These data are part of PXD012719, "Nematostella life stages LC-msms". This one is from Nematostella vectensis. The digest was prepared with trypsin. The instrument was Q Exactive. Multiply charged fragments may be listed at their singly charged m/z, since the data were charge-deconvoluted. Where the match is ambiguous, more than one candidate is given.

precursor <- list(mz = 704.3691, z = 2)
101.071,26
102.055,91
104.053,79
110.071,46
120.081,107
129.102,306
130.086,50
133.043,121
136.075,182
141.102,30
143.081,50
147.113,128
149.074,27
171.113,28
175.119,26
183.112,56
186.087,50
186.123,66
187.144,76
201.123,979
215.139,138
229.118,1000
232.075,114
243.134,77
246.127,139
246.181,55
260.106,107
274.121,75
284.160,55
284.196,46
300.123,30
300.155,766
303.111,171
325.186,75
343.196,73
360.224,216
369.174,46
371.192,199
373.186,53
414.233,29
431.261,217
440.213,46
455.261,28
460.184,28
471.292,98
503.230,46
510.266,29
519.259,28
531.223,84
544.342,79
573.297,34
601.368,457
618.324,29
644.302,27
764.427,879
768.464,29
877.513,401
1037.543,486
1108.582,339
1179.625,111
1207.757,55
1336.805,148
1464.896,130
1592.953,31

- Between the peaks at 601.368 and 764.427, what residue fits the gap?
  The observed gap, 163.059, agrees with the residue mass of tyrosine (Y), 163.063.

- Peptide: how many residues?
  13 residues in total.

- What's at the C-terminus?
  Lysine (K)

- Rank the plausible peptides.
  DLAAC(cam)IYGLANVK
How sure: 0.99

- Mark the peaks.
  129.102 [y1-H2O]; 130.086 [y1-NH3]; 133.043 [imm. C(cam)]; 136.075 [imm. Y]; 143.081 [int. AA]; 147.113 [y1]; 171.113 [int. GL]; 186.087 [int. AN]; 201.123 [a2]; 229.118 [b2]; 232.075 [int. AC(cam)]; 246.127 [int. C(cam)I-CO]; 246.181 [y2]; 274.121 [int. C(cam)I]; 300.155 [b3]; 303.111 [int. AAC(cam)]; 343.196 [y3-NH3]; 360.224 [y3]; 371.192 [b4]; 414.233 [y4-NH3]; 431.261 [y4]; 503.230 [a5]; 531.223 [b5]; 544.342 [y5]; 601.368 [y6]; 644.302 [b6]; 764.427 [y7]; 877.513 [y8]; 1037.543 [y9]; 1108.582 [y10]; 1179.625 [y11]